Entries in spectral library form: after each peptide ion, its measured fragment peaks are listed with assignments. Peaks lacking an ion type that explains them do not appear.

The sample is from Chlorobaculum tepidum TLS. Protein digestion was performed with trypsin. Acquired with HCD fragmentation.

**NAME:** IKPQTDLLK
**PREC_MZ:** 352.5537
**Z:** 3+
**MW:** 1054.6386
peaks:
242.186, 28 <b2>
260.197, 83 <y2>
327.167, 30 <PQT internal>
330.166, 51 <TDL internal>
373.282, 35 <y3>
407.738, 29 <y7(2+)>
442.194, 100 <PQTD internal>
488.310, 22 <y4>
555.278, 25 <PQTDL internal>
589.357, 26 <y5>
683.374, 44 <b6>
700.388, 17 <y6-NH3>
779.431, 25 <b7-NH3>
796.458, 30 <b7>
814.468, 61 <y7>
$$$$
Estimated confidence: 0.99

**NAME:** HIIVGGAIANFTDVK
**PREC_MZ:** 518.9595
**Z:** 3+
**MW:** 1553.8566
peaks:
186.087, 8 <AN internal>
223.155, 14 <a2>
228.170, 3 <y2-H2O>
234.123, 6 <NF-CO internal>
246.181, 24 <y2>
251.150, 20 <b2>
262.118, 6 <NF internal>
324.695, 3 <b7(2+)>
333.157, 3 <ANF internal>
346.139, 4 <FTD-H2O internal>
346.223, 9 <b3-H2O>
361.208, 7 <y3>
364.150, 6 <FTD internal>
364.234, 11 <b3>
462.255, 15 <y4>
463.302, 8 <b4>
478.193, 5 <NFTD internal>
577.345, 35 <b6>
609.325, 14 <y5>
620.387, 18 <a7>
630.375, 3 <b7-H2O>
648.382, 100 <b7>
706.341, 8 <y6-NH3>
723.367, 33 <y6>
733.472, 3 <a8>
761.467, 13 <b8>
777.377, 10 <y7-NH3>
794.403, 48 <y7>
907.488, 5 <y8>
$$$$
Estimated confidence: 0.99

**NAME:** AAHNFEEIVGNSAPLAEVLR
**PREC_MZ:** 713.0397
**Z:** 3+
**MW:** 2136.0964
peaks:
183.149, 24 <PL-CO internal>
211.143, 10 <PL internal>
241.094, 7 <GNS-H2O internal>
259.105, 6 <GNS internal>
282.181, 6 <APL internal>
394.183, 7 <b4>
399.247, 13 <y7(2+)>
400.174, 6 <b7(2+)>
541.253, 6 <b5>
587.351, 22 <y5>
670.295, 8 <b6>
700.435, 14 <y6>
797.487, 100 <y7>
799.337, 32 <b7>
868.523, 16 <y8>
912.421, 37 <b8>
955.557, 9 <y9>
1011.487, 12 <b9>
1109.595, 11 <y11-NH3>
1126.621, 15 <y11>
$$$$
Estimated confidence: 0.99